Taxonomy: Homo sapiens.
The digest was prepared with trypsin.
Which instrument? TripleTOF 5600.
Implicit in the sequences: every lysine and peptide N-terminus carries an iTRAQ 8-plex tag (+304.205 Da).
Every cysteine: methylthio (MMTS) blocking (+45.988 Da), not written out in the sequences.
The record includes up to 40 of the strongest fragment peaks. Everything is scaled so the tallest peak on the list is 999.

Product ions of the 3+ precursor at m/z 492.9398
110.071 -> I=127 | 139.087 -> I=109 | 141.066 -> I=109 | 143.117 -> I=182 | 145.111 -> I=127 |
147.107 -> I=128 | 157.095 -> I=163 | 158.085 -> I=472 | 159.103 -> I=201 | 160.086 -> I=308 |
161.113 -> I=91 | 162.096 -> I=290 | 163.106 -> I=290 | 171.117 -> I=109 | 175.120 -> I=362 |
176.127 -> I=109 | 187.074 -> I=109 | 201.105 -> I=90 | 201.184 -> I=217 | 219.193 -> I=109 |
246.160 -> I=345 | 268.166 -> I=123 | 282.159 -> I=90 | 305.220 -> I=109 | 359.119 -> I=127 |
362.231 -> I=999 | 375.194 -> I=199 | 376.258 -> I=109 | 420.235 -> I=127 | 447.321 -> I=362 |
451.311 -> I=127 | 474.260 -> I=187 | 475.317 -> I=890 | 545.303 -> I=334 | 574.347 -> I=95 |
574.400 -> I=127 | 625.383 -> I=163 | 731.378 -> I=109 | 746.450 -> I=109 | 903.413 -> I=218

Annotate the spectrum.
{"y_1": 175.120, "y_2": 246.160, "y_3": 375.194, "y_4": 474.260, "y_5": 545.303, "y_7": 731.378, "y_9": 903.413, "b_1": 362.231, "b_2": 475.317, "b_5": 746.450, "a_2": 447.321, "DGGE internal": 359.119}

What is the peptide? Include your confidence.
GLVDGGEAVEAR (confidence 0.90)

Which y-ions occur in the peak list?
y1, y2, y3, y4, y5, y7 and y9.

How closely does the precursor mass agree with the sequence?
The computed m/z is 492.9368; the error is therefore +6.0 ppm.

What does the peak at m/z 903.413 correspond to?
The m/z 903.413 peak is y_9, meaning the last 9 residues (DGGEAVEAR), charge 1+.